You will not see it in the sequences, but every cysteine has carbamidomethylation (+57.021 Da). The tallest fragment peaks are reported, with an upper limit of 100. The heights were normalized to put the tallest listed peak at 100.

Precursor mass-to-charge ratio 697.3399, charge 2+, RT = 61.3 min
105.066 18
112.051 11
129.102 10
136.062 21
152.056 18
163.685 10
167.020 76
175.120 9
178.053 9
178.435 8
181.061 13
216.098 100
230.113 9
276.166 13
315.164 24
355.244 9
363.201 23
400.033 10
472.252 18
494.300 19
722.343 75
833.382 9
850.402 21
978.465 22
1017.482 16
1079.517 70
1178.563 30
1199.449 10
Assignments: {"175.120": "y1", "216.098": "b2", "230.113": "internal TQ", "315.164": "b3", "363.201": "y3", "722.343": "y6", "833.382": "y7-NH3", "850.402": "y7", "978.465": "y8", "1079.517": "y9", "1178.563": "y10"}
Potential peptides: {"SQVTQQPFDTSR": 0.99}
Modified residues: none
Elemental formula: C58H92N18O22
Calculated mass: 1392.6634 Da
Order not shown by the fragments: S1-Q2, P7-D9, T10-S11

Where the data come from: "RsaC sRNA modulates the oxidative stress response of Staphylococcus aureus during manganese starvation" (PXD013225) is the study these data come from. organism=Staphylococcus aureus. The sample: material: cytoplasmic proteins; method: label-free nanoLC-MS/MS. The digest was prepared with trypsin.